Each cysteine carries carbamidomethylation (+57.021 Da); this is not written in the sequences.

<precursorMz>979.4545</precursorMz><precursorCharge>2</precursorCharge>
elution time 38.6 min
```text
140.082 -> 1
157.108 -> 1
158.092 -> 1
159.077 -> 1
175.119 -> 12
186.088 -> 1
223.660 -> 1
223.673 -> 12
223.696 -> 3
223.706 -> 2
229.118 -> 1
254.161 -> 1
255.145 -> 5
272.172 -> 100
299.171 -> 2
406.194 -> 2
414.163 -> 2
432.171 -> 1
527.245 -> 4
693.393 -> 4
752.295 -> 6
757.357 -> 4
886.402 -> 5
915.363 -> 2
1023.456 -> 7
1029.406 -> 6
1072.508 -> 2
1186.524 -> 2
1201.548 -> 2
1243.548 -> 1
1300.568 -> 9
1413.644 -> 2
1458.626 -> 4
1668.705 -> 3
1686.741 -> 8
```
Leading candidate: IDSAGTINYHEGNQADPR, 0.99
Chemical formula: C81H124N26O31
Matched intensity: 76%
Protein: acid phosphatase (KK1_022297, A0A151TNN4)
Precursor neutral mass: 1956.894 Da
Fragment matches: 175.119 y1, 272.172 y2, 757.357 y7, 886.402 y8, 1023.456 y9, 1186.524 y10, 1300.568 y11, 1413.644 y12, 229.118 b2, 1072.508 b10, 1201.548 b11, 1686.741 b16, 157.108 y1-H2O, 158.092 y1-NH3, 254.161 y2-H2O, 255.145 y2-NH3, 527.245 b6-H2O, 159.077 internal SA

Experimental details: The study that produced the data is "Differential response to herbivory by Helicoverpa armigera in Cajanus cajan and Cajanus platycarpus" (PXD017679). The material is from Cajanus cajan. Conditions of this sample: material: leaf. Protease for the digest: trypsin. For these measurements the instrument was Q Exactive HF.